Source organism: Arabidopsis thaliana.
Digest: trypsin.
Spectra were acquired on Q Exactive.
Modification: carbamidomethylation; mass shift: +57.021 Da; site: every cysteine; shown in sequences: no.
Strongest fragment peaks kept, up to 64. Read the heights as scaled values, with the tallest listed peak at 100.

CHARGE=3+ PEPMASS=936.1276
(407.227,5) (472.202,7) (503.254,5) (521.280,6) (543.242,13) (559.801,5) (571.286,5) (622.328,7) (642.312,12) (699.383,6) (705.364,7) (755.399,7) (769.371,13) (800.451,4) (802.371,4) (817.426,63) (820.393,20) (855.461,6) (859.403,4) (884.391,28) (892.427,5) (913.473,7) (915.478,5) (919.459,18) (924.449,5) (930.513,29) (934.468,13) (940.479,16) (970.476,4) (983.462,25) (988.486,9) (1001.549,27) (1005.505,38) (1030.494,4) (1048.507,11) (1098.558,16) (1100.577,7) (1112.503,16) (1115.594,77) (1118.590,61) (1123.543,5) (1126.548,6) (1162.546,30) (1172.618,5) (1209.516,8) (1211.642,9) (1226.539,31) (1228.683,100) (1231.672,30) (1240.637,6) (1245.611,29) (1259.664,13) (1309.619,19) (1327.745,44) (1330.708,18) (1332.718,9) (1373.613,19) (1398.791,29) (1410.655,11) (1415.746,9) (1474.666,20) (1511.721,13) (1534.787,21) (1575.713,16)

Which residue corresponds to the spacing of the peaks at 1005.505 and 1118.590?
The spacing of 113.085 matches leucine or isoleucine (L/I), whose residue mass is 113.084.

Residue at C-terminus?
K = lysine.

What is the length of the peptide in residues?
24 amino acid residues.

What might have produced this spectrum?
LKDSQNTFALLTTFNEVDM(ox)TNLM(ox)K
Chance of being right: 99%

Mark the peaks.
521.280 is y4, 622.328 is y5 +T, 769.371 is y6 +M(ox), 884.391 is y7 +D, 983.462 is y8 +V, 1112.503 is y9 +E, 1226.539 is y10 +N, 1373.613 is y11 +F, 1474.666 is y12 +T, 1575.713 is y13 +T, 934.468 is b8, 1005.505 is b9 +A, 503.254 is b9++, 1118.590 is b10 +L, 559.801 is b10++, 1231.672 is b11 +L, 1332.718 is b12 +T, 705.364 is y6-CH4SO, 820.393 is y7-CH4SO, 919.459 is y8-CH4SO, 1048.507 is y9-CH4SO, 1162.546 is y10-CH4SO, 1209.516 is y10-NH3, 1309.619 is y11-CH4SO, 1511.721 is y13-CH4SO, 892.427 is y15-H2O++, 988.486 is b9-NH3, 1100.577 is b10-H2O, 1415.746 is b13-H2O

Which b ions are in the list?
b8, b9, b10, b11 and b12.

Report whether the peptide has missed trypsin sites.
The sequence shows 1: after K2.